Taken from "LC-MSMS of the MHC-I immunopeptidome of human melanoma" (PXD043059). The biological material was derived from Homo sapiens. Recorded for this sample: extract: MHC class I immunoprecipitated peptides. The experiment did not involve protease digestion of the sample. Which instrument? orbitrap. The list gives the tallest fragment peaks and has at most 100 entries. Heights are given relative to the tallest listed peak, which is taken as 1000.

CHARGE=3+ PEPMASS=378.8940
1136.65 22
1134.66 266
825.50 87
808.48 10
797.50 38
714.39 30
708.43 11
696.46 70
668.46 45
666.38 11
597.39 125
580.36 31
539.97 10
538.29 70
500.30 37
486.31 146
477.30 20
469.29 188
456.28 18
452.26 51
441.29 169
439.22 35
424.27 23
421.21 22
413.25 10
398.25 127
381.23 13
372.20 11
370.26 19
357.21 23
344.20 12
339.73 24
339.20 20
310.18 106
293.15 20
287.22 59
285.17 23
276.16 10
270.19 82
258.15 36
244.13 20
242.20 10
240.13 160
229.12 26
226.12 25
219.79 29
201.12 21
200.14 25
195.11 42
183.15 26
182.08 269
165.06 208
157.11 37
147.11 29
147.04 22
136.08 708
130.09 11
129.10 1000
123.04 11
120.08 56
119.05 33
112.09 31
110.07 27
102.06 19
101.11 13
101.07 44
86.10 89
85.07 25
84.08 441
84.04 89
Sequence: RLQAKVEKY
ID confidence: near certain
Lower-ranked matches: none in contention
Molecular formula: C51H87N15O14
Precursor mass error: +3.9 ppm
Intensity explained: 58%
Bond coverage: 7 of 8
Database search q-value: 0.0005
Protein: Bridging integrator 3 (BIN3, Q9NQY0)
Protein positions: 137-145
Neutral mass: 1133.660 Da
Order taken from the database: R1-L2
Peak identities: [(136.08, "Imm-Y"), (84.08, "Imm-K-NH3"), (182.08, "y1"), (1134.66, "precursor"), (469.29, "b4"), (441.29, "a4"), (398.25, "b3"), (597.39, "b5"), (310.18, "y2"), (86.10, "Imm-L/I"), (825.50, "b7"), (270.19, "b2"), (538.29, "y4"), (696.46, "b6"), (452.26, "b4-NH3"), (668.46, "a6"), (101.07, "Imm-Q"), (797.50, "a7"), (439.22, "y3"), (580.36, "b5-NH3"), (112.09, "Imm-R-NH3"), (339.73, "b6-H2O++"), (357.21, "internal KVE"), (421.21, "y3-H2O"), (477.30, "b8++"), (339.20, "internal KVE-H2O"), (293.15, "y2-NH3"), (102.06, "Imm-E"), (370.26, "a3"), (101.11, "Imm-K"), (381.23, "b3-NH3"), (666.38, "y5"), (242.20, "a2"), (413.25, "b7++")]